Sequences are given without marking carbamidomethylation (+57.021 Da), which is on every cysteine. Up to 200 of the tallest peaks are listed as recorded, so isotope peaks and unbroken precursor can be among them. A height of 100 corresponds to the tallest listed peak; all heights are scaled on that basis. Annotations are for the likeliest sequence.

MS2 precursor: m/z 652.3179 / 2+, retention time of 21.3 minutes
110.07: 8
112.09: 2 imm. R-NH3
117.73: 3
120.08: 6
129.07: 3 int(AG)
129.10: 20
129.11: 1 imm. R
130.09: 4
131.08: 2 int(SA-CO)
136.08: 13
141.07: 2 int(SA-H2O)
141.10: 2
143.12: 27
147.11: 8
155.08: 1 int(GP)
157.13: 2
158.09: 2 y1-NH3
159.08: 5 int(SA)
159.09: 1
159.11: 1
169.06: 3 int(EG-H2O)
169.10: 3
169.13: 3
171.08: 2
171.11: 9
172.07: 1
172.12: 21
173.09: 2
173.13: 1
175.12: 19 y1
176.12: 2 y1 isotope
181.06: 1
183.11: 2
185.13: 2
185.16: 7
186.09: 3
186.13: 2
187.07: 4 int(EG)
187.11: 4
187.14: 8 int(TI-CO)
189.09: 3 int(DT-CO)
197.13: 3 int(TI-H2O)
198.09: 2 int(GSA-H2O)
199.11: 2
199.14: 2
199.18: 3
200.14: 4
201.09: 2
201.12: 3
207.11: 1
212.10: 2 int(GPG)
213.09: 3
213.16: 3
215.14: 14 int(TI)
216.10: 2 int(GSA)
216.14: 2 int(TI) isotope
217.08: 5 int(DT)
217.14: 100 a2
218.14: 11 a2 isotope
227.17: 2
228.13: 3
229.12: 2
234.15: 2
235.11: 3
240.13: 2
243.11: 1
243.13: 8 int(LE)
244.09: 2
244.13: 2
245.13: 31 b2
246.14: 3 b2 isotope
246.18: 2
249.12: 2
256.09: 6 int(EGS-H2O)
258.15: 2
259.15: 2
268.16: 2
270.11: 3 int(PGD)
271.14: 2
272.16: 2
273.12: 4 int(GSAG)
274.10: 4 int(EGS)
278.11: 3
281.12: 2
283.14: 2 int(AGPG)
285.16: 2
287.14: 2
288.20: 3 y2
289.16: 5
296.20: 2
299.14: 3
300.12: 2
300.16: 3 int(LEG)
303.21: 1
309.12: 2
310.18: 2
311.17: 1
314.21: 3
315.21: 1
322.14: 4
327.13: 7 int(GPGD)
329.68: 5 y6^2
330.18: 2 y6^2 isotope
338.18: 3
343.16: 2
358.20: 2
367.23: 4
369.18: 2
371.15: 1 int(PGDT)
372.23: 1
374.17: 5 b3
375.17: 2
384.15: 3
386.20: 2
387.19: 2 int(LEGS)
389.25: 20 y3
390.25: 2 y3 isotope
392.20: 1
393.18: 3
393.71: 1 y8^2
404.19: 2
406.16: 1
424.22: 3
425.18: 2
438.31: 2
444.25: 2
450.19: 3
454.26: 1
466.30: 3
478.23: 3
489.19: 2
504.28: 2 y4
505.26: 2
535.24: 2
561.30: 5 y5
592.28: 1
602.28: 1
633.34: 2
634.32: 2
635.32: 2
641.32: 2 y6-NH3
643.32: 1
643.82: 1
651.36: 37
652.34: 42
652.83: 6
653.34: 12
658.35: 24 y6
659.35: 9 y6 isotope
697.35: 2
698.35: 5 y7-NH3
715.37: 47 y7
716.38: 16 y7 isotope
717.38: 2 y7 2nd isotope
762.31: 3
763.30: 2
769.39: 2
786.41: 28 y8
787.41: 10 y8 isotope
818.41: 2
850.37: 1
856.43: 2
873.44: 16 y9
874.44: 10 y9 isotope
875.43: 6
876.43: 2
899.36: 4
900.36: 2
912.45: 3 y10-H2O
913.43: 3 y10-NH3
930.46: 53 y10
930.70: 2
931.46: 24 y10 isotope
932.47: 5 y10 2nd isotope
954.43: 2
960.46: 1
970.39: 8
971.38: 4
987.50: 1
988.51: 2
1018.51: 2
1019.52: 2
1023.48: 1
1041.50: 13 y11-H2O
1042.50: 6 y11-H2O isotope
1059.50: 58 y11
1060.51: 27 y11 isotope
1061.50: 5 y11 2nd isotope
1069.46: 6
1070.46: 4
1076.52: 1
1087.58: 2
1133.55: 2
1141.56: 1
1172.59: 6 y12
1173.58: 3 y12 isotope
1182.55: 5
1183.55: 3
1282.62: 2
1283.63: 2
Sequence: MLEGSAGPGDTIR
Match probability: 99%
Intensity explained: 59% | Cleavages seen: 12 of 12 | Precursor neutral mass: 1302.621 Da | Residues the ladder does not order: none

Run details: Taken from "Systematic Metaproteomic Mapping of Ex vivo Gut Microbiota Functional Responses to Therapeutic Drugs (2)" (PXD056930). Conditions of this sample: organism: human gut metagenome; material: feces (ex vivo cultured gut microbiota). Proteolysis was carried out with trypsin. The fragmentation method was HCD, and the measurements were made on Orbitrap Exploris 480.